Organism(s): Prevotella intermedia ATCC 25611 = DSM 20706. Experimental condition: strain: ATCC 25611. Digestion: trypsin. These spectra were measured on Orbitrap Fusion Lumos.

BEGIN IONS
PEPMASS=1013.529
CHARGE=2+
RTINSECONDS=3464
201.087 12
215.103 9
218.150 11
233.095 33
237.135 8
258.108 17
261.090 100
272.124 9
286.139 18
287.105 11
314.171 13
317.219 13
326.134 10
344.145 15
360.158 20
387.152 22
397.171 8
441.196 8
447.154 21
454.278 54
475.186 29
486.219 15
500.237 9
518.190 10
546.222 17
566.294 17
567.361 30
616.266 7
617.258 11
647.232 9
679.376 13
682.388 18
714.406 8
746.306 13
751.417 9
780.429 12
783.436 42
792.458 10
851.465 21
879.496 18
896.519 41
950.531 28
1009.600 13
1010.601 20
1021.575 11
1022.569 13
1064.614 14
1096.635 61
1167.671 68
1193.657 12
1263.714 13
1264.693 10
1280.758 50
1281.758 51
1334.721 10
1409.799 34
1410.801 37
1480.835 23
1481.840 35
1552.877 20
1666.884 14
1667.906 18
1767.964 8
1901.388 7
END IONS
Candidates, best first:
  MEVDAAELASLLTDLHVAK 0.99
PTMs: none
Chemical formula: C88H148N22O30S
Matched intensity: 71%
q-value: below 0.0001
Protein's organism: Prevotella intermedia
Fragment ions:
| m/z | ion |
|---|---|
| 261.090 | b2 |
| 1167.671 | y11 |
| 1096.635 | y10 |
| 454.278 | y4 |
| 1281.758 | y12 13C |
| 1280.758 | y12 |
| 783.436 | y7 |
| 896.519 | y8 |
| 1410.801 | y13 13C |
| 1481.840 | y14 13C |
| 1409.799 | y13 |
| 233.095 | a2 |
| 567.361 | y5 |
| 475.186 | b4 |
| 1480.835 | y14 |
| 387.152 | internal-DAAE |
| 360.158 | b3 |
| 286.139 | internal-VDA |
| 682.388 | y6 |
| 879.496 | y8-NH3 |
| 546.222 | b5 |
| 258.108 | internal-DAA |
| 344.145 | internal-EVD |
| 314.171 | internal-AEL |
| 317.219 | y3 |
| 746.306 | b7 |
| 1009.600 | y9 |
| 201.087 | internal-AE |
| 218.150 | y2 |
| 617.258 | b6 |
| 326.134 | internal-EVD-H2O |
| 272.124 | internal-AAE |
| 215.103 | internal-VD |
| 237.135 | internal-HV |